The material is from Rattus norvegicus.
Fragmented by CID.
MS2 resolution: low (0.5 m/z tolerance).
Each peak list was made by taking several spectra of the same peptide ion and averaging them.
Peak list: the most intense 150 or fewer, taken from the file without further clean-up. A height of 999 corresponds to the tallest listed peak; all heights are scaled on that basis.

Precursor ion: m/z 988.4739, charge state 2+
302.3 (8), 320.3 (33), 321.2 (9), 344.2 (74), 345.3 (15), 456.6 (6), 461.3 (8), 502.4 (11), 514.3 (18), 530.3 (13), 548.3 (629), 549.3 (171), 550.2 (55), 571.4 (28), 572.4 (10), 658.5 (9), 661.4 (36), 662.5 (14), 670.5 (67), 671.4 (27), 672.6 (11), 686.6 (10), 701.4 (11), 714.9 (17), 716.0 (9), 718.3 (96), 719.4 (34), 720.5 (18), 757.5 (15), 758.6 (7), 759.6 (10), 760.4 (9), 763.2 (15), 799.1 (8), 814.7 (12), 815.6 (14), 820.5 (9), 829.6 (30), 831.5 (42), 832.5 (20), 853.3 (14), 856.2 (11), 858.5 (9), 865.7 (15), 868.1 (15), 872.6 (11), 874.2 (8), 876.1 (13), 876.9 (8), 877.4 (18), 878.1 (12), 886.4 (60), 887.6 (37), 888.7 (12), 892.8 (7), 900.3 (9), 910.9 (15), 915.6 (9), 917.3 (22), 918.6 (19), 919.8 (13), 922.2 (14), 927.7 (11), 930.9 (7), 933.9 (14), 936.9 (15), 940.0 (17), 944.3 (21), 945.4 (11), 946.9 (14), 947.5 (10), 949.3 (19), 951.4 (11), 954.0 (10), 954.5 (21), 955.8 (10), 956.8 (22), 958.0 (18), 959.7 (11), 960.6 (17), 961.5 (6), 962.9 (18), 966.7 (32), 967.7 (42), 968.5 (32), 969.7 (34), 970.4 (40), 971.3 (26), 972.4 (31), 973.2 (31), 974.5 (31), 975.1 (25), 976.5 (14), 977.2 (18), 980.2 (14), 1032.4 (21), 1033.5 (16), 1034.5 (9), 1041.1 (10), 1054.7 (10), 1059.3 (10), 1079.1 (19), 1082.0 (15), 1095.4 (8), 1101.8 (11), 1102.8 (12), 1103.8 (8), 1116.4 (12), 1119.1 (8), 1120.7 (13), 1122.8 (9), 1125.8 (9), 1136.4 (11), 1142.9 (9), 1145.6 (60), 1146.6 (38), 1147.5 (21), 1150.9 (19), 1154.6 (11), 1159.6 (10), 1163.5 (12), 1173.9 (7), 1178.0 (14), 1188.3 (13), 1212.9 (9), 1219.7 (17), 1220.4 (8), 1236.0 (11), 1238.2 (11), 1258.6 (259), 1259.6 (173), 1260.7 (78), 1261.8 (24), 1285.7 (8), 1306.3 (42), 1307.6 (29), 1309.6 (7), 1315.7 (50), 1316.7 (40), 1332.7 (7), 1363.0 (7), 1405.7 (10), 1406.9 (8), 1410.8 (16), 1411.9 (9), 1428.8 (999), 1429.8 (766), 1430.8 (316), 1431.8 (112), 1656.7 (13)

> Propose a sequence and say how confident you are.
RLWDVSC[+57.0215]DLLGLPMDW
Conf.: 99%
Also possible: nothing close

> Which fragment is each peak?
320.3: y2; 548.3: y4; 549.3: y4 M+1; 571.4: b4; 572.4: b4 M+1; 661.4: y5; 662.5: y5 M+1; 670.5: b5; 671.4: b5 M+1; 718.3: y6; 719.4: y6 M+1; 831.5: y7; 832.5: y7 M+1; 1032.4: b8; 1033.5: b8 M+1; 1145.6: b9; 1146.6: b9 M+1; 1258.6: b10; 1259.6: b10 M+1; 1315.7: b11; 1316.7: b11 M+1; 1428.8: b12; 1429.8: b12 M+1